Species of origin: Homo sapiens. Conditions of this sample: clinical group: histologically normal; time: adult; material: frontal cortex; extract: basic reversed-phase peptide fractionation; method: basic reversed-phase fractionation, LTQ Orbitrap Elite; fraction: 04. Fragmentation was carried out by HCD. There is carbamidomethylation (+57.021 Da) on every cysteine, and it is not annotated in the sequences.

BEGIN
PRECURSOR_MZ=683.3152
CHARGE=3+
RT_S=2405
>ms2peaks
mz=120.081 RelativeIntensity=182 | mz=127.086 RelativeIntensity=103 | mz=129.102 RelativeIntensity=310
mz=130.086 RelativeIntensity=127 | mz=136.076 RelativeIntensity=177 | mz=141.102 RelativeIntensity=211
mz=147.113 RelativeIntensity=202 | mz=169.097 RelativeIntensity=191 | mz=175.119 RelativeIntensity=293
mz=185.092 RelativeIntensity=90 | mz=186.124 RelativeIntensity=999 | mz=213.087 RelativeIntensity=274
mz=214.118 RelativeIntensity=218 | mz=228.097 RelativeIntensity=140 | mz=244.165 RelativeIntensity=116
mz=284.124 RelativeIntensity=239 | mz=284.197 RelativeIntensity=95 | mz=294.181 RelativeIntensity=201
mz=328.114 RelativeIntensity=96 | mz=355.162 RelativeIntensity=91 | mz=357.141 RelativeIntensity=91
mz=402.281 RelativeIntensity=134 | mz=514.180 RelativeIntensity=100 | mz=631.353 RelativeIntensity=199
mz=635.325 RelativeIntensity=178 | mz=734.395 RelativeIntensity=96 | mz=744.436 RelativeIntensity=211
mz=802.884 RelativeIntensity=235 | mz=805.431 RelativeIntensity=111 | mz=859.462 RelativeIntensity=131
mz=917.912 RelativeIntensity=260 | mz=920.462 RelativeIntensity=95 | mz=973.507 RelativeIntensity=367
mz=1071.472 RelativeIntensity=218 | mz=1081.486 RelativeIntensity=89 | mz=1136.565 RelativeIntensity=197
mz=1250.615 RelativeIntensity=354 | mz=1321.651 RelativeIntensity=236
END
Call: NVDDPDAANYNDINDVKR
Confidence: secure
Mods: none
Calculated mass: 2046.9243 Da
Neutral mass: 2046.924 Da
Peaks accounted for: 175.119 = y1; 402.281 = y3; 631.353 = y5; 744.436 = y6; 859.462 = y7; 973.507 = y8; 1136.565 = y9; 1250.615 = y10; 1321.651 = y11; 802.884 = y14^2+; 917.912 = y16^2+; 214.118 = b2; 186.124 = a2; 185.092 = int(DP-CO); 213.087 = int(DP); 284.124 = int(PDA); 328.114 = int(DDP); 355.162 = int(PDAA); 136.076 = imm. Y